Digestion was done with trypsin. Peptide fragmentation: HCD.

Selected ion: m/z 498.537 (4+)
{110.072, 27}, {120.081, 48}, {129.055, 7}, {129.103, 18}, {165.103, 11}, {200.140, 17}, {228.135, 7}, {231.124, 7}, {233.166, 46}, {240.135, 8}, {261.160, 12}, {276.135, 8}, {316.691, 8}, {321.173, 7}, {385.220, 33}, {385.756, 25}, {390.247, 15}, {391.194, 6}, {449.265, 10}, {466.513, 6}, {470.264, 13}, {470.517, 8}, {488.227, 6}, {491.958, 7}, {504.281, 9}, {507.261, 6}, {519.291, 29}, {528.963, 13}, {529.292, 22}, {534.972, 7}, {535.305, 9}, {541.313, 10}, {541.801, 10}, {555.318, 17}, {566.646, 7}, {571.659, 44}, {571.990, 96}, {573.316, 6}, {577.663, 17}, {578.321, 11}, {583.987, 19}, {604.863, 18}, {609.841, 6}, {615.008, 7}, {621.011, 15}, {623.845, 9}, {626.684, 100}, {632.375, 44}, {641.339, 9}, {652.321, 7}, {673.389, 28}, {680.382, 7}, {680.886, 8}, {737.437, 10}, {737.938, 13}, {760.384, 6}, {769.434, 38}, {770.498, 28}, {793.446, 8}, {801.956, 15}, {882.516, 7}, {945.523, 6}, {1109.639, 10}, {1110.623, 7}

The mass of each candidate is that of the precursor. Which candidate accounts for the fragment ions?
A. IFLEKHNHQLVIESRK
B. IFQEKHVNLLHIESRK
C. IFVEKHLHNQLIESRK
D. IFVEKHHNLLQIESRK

Answer: B
Totals of matched b and y ions: 11 for A, 20 for B, 9 for C and 8 for D.

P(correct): 0.99
Peaks accounted for: 390.25 [y3] | 519.29 [y4] | 632.38 [y5] | 316.69 [y5++] | 769.43 [y6] | 385.22 [y6++] | 882.52 [y7] | 1109.64 [y9] | 604.86 [y10++] | 673.39 [y11++] | 449.27 [y11+++] | 737.44 [y12++] | 491.96 [y12+++] | 801.96 [y13++] | 534.97 [y13+++] | 577.66 [y14+++] | 626.68 [y15+++] | 470.26 [y15++++] | 261.16 [b2] | 555.32 [b9++] | 680.38 [b11++] | 129.10 [y1-H2O] | 793.45 [y13-NH3++] | 233.17 [a2] | 200.14 [internal NL-CO] | 228.14 [internal NL] | 276.14 [internal FQ] | 110.07 [immonium H] | 120.08 [immonium F] | 470.52 [y15++++ isotope] | 535.31 [y13+++ isotope] | 680.89 [b11++ isotope] | 737.94 [y12++ isotope]